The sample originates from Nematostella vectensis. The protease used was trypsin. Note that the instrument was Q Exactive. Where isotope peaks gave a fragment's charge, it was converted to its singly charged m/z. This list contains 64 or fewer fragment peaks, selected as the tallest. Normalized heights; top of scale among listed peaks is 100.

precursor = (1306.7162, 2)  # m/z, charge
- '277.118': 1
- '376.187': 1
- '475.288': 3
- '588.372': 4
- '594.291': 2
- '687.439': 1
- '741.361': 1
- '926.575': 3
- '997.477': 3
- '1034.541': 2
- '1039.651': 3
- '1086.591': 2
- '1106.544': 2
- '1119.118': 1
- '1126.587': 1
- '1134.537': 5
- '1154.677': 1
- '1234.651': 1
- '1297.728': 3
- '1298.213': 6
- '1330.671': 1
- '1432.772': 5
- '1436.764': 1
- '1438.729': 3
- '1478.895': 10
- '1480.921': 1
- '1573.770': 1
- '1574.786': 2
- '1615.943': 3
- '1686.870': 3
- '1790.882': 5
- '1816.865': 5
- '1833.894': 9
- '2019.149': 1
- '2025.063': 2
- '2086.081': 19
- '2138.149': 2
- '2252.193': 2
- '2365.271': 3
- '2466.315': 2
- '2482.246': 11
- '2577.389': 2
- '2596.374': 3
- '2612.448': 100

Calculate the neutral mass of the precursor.
2611.418 Da, obtained as 2 × (m/z − 1.00728).

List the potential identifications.
1) EFVFAFANAHPVKDLPAAVLNLTK, secure

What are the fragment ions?
1478.895: y14 | 1298.213: precursor-NH3++ | 1134.537: b10 | 588.372: y5 | 926.575: y9 | 1686.870: b15 | 1039.651: y10 | 1615.943: y15 | 475.288: y4 | 997.477: b9 | 2365.271: b22 | 2252.193: b21 | 2138.149: b20 | 1574.786: b14 M+1 | 1106.544: a10 | 2025.063: b19 | 2466.315: b23 | 594.291: b5 | 277.118: b2 | 2019.149: y19 | 687.439: y6 | 376.187: b3 | 1119.118: y21++ | 1573.770: b14 | 1154.677: y11 | 741.361: b6 | 1126.587: b21++ | 1330.671: b12

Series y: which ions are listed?
y4, y5, y6, y9, y10, y11, y14, y15, y19 and y21.

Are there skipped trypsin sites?
It contains 1, located after K13.

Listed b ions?
b2, b3, b5, b6, b9, b10, b12, b14, b15, b19, b20, b21, b22 and b23.

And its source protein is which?
Perilipin (NEMVEDRAFT_v1g237612, A7SZB9), residues 277 to 300.